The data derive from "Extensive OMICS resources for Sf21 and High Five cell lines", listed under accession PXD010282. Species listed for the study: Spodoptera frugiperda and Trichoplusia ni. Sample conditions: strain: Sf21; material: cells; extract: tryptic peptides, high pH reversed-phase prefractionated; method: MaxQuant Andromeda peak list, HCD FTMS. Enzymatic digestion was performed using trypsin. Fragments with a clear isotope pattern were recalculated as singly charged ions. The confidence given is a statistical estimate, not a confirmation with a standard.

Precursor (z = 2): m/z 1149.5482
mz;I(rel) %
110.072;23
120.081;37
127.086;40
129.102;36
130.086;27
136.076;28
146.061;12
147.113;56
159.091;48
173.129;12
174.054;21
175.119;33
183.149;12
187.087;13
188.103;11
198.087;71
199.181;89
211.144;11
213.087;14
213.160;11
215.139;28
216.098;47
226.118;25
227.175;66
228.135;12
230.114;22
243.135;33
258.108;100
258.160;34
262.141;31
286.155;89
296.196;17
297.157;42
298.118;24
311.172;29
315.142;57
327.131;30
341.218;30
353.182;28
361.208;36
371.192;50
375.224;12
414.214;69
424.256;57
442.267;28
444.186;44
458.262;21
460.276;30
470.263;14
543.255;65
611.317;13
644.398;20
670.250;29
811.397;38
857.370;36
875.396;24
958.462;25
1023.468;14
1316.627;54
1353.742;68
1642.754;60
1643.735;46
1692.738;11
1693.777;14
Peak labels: 147.113 [y1], 262.141 [y2], 361.208 [y3], 460.276 [y4], 644.398 [y6], 1316.627 [y12], 1642.754 [y15], 286.155 [b2], 414.214 [b3], 543.255 [b4], 129.102 [y1-H2O], 130.086 [y1-NH3], 442.267 [y4-H2O], 258.160 [a2], 327.131 [int PDN], 353.182 [int QEL-H2O], 371.192 [int QEL], 444.186 [int WQE], 670.250 [int PDNPMD], 159.091 [immonium W]
Candidate: VWQELPDNPMDEAEALVVDK [confident, 99%]
Modified residues: none; Formula: C101H156N24O35S; Calculated mass: 2297.0886 Da; Mass error: -2.9 ppm; Matched intensity: 39%; Cleavages seen: 10 of 19; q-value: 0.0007; Species: Spodoptera frugiperda; Observed mass: 2297.082 Da; Order not fixed by the main ion series: V1-W2, P6-N8, P9-E14, A15-L16